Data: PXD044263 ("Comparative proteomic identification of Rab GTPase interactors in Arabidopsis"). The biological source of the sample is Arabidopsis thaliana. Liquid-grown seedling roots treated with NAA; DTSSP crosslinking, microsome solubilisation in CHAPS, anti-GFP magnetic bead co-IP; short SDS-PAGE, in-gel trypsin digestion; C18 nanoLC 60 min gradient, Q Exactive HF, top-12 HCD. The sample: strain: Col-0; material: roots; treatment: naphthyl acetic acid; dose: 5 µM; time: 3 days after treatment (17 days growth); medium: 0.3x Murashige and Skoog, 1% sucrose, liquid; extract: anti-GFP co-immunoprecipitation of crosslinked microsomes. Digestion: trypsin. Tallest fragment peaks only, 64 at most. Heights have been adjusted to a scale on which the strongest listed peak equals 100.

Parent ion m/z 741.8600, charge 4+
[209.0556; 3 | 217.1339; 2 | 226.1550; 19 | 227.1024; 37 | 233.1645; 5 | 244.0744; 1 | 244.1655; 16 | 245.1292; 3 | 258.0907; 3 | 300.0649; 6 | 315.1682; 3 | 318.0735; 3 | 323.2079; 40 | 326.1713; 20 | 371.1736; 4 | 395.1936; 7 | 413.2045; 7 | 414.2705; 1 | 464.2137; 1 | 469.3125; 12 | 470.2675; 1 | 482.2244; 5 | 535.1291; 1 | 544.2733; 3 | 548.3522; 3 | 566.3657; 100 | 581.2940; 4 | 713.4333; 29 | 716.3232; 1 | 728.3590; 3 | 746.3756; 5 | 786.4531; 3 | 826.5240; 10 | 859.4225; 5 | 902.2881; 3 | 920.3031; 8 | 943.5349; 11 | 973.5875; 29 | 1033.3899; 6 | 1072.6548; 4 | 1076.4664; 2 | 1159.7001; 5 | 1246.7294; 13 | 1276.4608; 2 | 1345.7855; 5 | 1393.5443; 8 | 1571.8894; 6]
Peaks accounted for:
ion	m/z
y(2) +PK	244.1655
y(4) +PK	469.3125
y(5) +P	566.3657
y(6) +F	713.4333
y(7) +I	826.5240
y(8) +F	973.5875
y(9) +V	1072.6548
y(10) +S	1159.7001
y(11) +S	1246.7294
y(12) +V	1345.7855
y(14) +PE	1571.8894
y(14) 2+	786.4531
b(2) +[Acetyl]-DC[Carbamidomethyl]	318.0735
b(4) +GC[Carbamidomethyl]	535.1291
b(7) +KPC[Carbamidomethyl]	920.3031
b(8) +I	1033.3899
b(11) +C[Carbamidomethyl]TV	1393.5443
y(2)-H2O	226.1550
b(2)-H2O	300.0649
b(7)-H2O	902.2881
b(10)-H2O	1276.4608
internal FP-CO	217.1339
internal PE	227.1024
internal FP	245.1292
internal PC[Carbamidomethyl]	258.0907
internal PPK	323.2079
internal VPE	326.1713
internal PC[Carbamidomethyl]I	371.1736
internal PEVS	413.2045
Candidate: [Acetyl]-DC[Carbamidomethyl]GC[Carbamidomethyl]KPC[Carbamidomethyl]IC[Carbamidomethyl]TVPEVSSVFIFPPKPK (confidence 0.90)
PTMs: acetylation on the N-terminus, carbamidomethylation on C2, carbamidomethylation on C4, carbamidomethylation on C7 and carbamidomethylation on C9
Calculated monoisotopic mass: 2963.4054 Da
Explained intensity: 86%
Bonds covered: 15 of 24
Precursor neutral mass: 2963.411 Da
Residues whose order the peaks leave open: D1-C2, G3-C4, K5-C7, C9-V11, P12-E13, P22-K23, P24-K25